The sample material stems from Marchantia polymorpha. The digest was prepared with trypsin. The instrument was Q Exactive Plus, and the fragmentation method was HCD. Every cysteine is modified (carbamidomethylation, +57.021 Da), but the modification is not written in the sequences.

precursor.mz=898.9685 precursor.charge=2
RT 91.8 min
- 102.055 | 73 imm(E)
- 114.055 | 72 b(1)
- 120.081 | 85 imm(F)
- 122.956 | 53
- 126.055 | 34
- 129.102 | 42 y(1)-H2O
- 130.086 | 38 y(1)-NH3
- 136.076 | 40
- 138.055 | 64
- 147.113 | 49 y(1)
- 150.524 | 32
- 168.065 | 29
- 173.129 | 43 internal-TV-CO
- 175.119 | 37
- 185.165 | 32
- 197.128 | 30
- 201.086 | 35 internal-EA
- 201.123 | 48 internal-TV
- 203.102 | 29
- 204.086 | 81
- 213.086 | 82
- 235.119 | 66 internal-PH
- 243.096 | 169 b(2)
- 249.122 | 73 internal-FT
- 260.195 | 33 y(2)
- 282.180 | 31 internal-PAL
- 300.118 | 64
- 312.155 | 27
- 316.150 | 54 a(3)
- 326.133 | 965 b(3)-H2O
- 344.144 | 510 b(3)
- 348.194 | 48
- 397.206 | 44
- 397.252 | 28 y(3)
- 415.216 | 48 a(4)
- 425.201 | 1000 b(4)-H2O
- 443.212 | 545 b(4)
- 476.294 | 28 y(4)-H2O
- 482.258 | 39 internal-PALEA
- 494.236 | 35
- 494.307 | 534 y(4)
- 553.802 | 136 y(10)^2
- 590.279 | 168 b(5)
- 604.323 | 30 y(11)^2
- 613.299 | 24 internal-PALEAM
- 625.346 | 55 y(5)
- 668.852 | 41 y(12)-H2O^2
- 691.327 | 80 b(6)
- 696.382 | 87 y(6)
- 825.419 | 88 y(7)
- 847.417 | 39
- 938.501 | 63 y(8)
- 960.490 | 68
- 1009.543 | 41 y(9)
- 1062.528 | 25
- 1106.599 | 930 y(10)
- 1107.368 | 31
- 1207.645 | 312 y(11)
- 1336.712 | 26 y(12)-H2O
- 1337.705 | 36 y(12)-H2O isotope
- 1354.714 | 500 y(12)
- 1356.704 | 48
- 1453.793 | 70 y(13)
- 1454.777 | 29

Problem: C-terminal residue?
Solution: K, that is, lysine.

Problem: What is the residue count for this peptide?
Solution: 16 residues long.

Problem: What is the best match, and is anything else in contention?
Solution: (+42.01)-AETVFTPALEAMPHIK (confidence 0.99)

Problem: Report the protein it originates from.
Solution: Glycolipid transfer protein domain-containing protein (AXG93_4332s1210, A0A176W3L3), residues 2 to 17.

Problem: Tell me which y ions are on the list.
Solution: y1, y2, y3, y4, y5, y6, y7, y8, y9, y10, y11, y12 and y13.

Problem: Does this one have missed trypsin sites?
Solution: Missed sites: 0.